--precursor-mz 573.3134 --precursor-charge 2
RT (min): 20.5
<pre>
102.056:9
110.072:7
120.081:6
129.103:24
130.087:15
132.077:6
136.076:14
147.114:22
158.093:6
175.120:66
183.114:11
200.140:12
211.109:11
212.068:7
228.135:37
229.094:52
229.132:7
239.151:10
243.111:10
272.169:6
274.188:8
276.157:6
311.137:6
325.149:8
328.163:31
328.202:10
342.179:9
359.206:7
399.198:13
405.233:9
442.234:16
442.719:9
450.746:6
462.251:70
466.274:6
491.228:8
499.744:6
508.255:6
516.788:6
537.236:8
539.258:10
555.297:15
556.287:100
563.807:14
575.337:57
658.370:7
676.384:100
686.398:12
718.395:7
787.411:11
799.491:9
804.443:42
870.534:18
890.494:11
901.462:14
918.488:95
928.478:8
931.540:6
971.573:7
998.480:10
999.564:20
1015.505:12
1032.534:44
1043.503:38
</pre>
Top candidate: INNQTLGMVR (prob. 0.99)
Molecular formula: C47H84N16O15S
Calculated monoisotopic mass: 1144.6023 Da
Intensity explained: 55%
Backbone bonds with an ion: 9 of 9
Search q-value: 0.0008
Protein: Acetolactate synthase (SAMN02745219_01101, A0A1M6E5D1)
Protein positions: 461-470
Measured neutral mass: 1144.612 Da
Peak identities:
<pre>
102.056:9 <?>
110.072:7 <?>
120.081:6 <?>
129.103:24 <?>
130.087:15 <?>
132.077:6 <?>
136.076:14 <?>
147.114:22 <?>
158.093:6 <y1-NH3>
175.120:66 <y1>
183.114:11 <?>
200.140:12 <a2>
211.109:11 <b2-NH3>
212.068:7 <?>
228.135:37 <b2>
229.094:52 <internal NN>
229.132:7 <?>
239.151:10 <?>
243.111:10 <internal NQ>
272.169:6 <?>
274.188:8 <y2>
276.157:6 <?>
311.137:6 <?>
325.149:8 <b3-NH3>
328.163:31 <?>
328.202:10 <?>
342.179:9 <b3>
359.206:7 <?>
399.198:13 <?>
405.233:9 <y3>
442.234:16 <?>
442.719:9 <?>
450.746:6 <y8-H2O^2>
462.251:70 <y4>
466.274:6 <?>
491.228:8 <?>
499.744:6 <?>
508.255:6 <y9-NH3^2>
516.788:6 <?>
537.236:8 <?>
539.258:10 <?>
555.297:15 <?>
556.287:100 <?>
563.807:14 <?>
575.337:57 <y5>
658.370:7 <y6-H2O>
676.384:100 <y6>
686.398:12 <?>
718.395:7 <?>
787.411:11 <y7-NH3>
799.491:9 <?>
804.443:42 <y7>
870.534:18 <?>
890.494:11 <?>
901.462:14 <y8-NH3>
918.488:95 <y8>
928.478:8 <?>
931.540:6 <?>
971.573:7 <?>
998.480:10 <?>
999.564:20 <?>
1015.505:12 <y9-NH3>
1032.534:44 <y9>
1043.503:38 <?>
</pre>

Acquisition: The sample material stems from Desulfofundulus sp. TPOSR. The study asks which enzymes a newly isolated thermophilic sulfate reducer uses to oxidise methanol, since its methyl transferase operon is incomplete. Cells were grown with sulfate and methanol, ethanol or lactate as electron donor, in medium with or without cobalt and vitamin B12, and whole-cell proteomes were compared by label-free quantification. Peptides were produced with trypsin as the protease. Fragmentation was carried out by HCD, with Orbitrap Exploris 480 as the instrument.